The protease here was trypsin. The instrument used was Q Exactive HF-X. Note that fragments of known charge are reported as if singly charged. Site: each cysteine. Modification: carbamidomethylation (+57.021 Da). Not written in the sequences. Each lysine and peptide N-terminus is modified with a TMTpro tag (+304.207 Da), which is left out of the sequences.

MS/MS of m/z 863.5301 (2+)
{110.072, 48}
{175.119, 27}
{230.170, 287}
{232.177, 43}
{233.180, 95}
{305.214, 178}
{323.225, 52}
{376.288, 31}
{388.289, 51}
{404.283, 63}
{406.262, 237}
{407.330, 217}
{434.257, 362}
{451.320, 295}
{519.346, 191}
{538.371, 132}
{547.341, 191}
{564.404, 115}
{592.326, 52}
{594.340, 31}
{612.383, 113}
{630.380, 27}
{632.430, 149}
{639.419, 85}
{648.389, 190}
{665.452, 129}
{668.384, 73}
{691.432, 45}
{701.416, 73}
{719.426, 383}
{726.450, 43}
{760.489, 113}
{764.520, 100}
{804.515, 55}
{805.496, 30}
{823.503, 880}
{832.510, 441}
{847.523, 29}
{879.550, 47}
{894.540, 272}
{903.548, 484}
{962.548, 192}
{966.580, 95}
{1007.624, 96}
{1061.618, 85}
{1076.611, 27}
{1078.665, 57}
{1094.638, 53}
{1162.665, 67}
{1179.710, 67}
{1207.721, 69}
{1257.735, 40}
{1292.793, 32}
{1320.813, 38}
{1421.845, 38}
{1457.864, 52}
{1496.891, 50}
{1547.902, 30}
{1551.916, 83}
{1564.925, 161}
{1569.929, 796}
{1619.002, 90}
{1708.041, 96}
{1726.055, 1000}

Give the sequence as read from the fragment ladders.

Neutral mass 1725.046 Da (precursor m/z 863.5301, 2+).

From a start of water plus a proton (19.018), the y ions read from the C-terminal end:
y1 451.320: +432.302 = K(+304.21)
y2 564.404: +113.084 = L/I
y3 665.452: +101.048 = T
y4 764.520: +99.068 = V
y5 879.550: +115.030 = D
y6 966.580: +87.030 = S
y7 1094.638: +128.058 = Q
y8 1207.721: +113.083 = L/I
y9 1320.813: +113.092 = L/I
From the last y ion to the whole peptide (MH+): 405.24 = T with the terminal +304.21

The b series is read from the N-terminus and starts from a proton (1.007):
b1 406.262: +405.255 = T with the terminal +304.21
b2 519.346: +113.084 = L/I
b3 632.430: +113.084 = L/I
b4 760.489: +128.059 = Q
b5 847.523: +87.034 = S
b6 962.548: +115.025 = D
b7 1061.618: +99.070 = V
b8 1162.665: +101.047 = T
The whole peptide (MH+ - H2O) lies 545.38 above the last b ion, matching a gap that could be K(+304.21) + L/I

Peptide: TILQSDVTLK | calculated mass: 1725.053 Da. The ladders do not distinguish L from I.

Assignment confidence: secure
Fragment assignments: precursor 1726.055, y1 451.320, b1 406.262, b6 962.548, b2 519.346, tag ion 305.214, b3 632.430, y3 665.452, y2 564.404, b4 760.489, y4 764.520, y6 966.580, b7 1061.618, y8 1207.721, b8 1162.665, y7 1094.638, y5 879.550, b9-H2O 1257.735, y9 1320.813, b5 847.523